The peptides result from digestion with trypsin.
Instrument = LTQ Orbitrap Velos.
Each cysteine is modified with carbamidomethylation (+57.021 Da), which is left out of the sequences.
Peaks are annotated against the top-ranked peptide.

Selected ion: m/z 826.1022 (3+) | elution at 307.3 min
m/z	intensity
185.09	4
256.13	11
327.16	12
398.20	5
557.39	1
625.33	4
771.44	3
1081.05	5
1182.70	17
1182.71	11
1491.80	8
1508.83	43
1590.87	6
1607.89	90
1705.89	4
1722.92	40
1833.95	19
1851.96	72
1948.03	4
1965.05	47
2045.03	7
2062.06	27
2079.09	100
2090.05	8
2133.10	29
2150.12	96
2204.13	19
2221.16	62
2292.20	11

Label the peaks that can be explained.
557.39	y4+
1182.71	y9+
1508.83	y12+
1607.89	y13+
1722.92	y14+
1851.96	y15+
1965.05	y16+
2079.09	y17+
2150.12	y18+
2221.16	y19+
2292.20	y20+
185.09	b2+
256.13	b3+
327.16	b4+
398.20	b5+
625.33	b7+
1491.80	y12-NH3+
1590.87	y13-NH3+
1705.89	y14-NH3+
1833.95	y15-H2O+
1948.03	y16-NH3+
2062.06	y17-NH3+
2133.10	y18-NH3+
2204.13	y19-NH3+

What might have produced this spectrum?
(+42.01)-AAAAANLEDVPNDVLFHELLRR - firm, 99%

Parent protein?
adenylate kinase (LOC112288193, A9SB18), residues 2 to 23.

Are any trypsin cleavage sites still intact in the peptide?
1, after R21.

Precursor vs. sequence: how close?
The mass error is -0.9 ppm, as the calculated m/z is 826.1030.

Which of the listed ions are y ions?
y4, y9, y12, y13, y14, y15, y16, y17, y18, y19 and y20.